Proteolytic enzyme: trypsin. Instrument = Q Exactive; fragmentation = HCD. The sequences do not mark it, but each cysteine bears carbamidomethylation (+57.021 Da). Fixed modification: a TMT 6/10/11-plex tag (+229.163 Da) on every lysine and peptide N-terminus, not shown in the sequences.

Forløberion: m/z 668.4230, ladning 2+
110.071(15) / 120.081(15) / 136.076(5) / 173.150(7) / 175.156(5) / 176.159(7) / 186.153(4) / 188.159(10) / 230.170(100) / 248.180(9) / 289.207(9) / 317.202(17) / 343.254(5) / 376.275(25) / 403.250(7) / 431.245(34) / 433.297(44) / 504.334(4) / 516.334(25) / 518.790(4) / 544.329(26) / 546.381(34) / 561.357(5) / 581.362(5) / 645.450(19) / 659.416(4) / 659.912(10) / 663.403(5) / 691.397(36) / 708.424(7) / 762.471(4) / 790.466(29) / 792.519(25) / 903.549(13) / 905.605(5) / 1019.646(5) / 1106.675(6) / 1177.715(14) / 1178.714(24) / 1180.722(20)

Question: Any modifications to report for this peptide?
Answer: No reportable modification.

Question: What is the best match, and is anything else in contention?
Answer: SNIFVIGK (confidence 99%)

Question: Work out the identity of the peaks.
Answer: 120.081 -> immonium F, 230.170 -> intact tag, 289.207 -> a1, 317.202 -> b1, 376.275 -> y1, 403.250 -> a2, 431.245 -> b2, 433.297 -> y2, 516.334 -> a3, 544.329 -> b3, 546.381 -> y3, 645.450 -> y4, 659.416 -> p-18^2+, 659.912 -> p-17^2+, 663.403 -> a4, 691.397 -> b4, 762.471 -> a5, 790.466 -> b5, 792.519 -> y5, 903.549 -> b6, 905.605 -> y6, 1019.646 -> y7

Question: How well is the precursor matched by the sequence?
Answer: Against the calculated m/z of 668.4237, the error is -1.0 ppm.

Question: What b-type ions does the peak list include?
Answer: b1, b2, b3, b4, b5 and b6.

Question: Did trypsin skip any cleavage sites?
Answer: Zero.